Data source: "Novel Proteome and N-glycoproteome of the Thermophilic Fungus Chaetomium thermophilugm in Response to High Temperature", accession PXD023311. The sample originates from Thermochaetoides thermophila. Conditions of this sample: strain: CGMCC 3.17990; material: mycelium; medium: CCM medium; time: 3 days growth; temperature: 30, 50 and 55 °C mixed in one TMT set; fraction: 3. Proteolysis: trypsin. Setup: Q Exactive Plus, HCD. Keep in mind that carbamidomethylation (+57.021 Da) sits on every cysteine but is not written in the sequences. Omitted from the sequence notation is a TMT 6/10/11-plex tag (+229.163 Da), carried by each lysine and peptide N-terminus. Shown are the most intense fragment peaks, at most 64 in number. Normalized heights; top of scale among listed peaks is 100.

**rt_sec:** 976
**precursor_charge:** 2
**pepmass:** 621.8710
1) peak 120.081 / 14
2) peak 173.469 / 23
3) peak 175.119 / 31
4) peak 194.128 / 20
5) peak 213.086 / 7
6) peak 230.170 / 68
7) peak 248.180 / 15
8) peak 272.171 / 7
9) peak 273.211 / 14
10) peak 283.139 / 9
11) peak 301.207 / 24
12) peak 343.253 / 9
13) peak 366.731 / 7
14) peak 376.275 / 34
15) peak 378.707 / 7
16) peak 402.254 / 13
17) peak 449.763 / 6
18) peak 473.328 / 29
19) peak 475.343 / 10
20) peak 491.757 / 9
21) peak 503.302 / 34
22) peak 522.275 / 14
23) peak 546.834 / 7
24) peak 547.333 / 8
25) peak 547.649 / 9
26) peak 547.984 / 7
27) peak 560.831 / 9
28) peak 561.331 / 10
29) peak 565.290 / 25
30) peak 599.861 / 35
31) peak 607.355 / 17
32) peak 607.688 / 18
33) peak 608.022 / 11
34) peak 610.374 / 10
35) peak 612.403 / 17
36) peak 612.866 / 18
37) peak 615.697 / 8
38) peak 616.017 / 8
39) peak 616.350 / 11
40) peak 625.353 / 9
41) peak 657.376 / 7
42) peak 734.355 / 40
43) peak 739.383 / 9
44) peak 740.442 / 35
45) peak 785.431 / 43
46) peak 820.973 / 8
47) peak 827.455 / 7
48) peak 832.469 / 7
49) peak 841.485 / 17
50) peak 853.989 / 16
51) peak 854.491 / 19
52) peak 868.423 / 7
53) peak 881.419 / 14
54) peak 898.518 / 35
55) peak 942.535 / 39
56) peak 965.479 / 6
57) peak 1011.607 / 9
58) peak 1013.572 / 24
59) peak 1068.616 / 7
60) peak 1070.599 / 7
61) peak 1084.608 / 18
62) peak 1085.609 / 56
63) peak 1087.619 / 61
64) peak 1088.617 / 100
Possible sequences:
#1 ATTPGQLIGR: 0.99
PTMs: only the fixed ones
Formula: C51[13C]4H96N15[15N]O16
Precursor mass error: -1.6 ppm
Explained intensity: 33%
Measured neutral mass: 1241.727 Da
Order not shown by the fragments: P4-G5
Ions assigned: y1 at 175.12; intact tag at 230.17; a1 at 273.21; internal-PGQ at 283.14; b1 at 301.21; b2 at 402.25; b3 at 503.30; p-18^2 at 612.87; b5 at 657.38; y7 at 740.44; b6 at 785.43; y8 at 841.49; b7 at 898.52; y9 at 942.54; b8 at 1011.61; b9 at 1068.62